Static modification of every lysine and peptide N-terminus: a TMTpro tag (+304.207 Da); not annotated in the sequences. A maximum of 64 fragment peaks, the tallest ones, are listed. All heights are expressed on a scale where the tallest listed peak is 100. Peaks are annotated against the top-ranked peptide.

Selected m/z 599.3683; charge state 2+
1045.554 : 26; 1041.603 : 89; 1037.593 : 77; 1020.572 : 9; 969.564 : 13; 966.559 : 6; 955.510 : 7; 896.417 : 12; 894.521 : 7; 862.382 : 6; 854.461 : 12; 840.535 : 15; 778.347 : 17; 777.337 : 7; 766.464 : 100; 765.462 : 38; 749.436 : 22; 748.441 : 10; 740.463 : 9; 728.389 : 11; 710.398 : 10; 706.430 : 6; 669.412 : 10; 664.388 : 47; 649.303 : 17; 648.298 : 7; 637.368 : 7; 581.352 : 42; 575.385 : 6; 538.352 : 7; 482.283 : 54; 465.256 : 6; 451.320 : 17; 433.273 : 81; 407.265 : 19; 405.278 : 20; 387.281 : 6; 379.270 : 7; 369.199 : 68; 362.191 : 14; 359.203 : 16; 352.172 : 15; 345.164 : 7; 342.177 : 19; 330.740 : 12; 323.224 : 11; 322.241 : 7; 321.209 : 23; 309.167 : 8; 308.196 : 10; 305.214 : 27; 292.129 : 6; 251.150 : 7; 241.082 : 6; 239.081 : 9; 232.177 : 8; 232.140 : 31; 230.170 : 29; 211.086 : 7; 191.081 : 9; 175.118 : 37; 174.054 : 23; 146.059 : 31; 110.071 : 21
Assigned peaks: 175.12 y1; 359.20 y3; 765.46 y7; 433.27 b1; 740.46 b4; 342.18 y3-NH3; 748.44 y7-NH3; 405.28 a1; 305.21 cleaved tag
Best hit: QPPLVPSR 0.95
Formula: C48[13C]7H93N13[15N]2O14
Calculated mass: 1196.7202 Da
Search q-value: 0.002
Species: Mus musculus
Residues the ladder does not order: P2-L4, P6-S7

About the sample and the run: The sample was sourced from Mus musculus. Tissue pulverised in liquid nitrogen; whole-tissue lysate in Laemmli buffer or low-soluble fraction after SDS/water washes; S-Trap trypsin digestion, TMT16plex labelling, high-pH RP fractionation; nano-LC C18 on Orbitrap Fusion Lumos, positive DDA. Conditions of this sample: strain: C57BL/6J; genotype: wild type; mixed in run: ages 6, 15, 24 and 30 months. Digestion protease: trypsin. Recorded on Orbitrap Fusion Lumos.